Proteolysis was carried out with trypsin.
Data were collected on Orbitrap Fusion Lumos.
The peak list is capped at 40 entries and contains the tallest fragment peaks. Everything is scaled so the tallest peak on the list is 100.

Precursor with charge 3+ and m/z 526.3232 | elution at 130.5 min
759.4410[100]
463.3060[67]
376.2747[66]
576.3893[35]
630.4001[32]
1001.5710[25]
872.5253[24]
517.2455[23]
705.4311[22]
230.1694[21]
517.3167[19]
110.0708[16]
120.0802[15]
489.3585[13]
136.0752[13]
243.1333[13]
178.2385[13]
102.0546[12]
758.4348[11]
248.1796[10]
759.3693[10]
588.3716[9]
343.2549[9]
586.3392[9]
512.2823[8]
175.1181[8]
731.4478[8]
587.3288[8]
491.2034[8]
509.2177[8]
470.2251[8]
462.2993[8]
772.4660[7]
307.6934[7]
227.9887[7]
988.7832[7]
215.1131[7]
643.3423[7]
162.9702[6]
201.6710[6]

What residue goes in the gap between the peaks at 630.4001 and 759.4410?
Gap 129.0409: glutamate (E), residue mass 129.0426.

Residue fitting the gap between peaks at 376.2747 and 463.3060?
That is a gap of 87.0313, so it matches serine (S) (residue mass 87.0320).

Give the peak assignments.
  102.05 imm(E)
  230.17 intact tag
  243.13 LE internal
  343.25 b1
  376.27 y1
  463.31 y2
  517.32 b3
  576.39 y3
  630.40 b4
  705.43 y4
  731.45 a5
  759.44 b5
  872.53 b6
  1001.57 b7

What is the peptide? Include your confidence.
[TMT6plex]-LSSLELELSK[TMT6plex] (prob. 99%)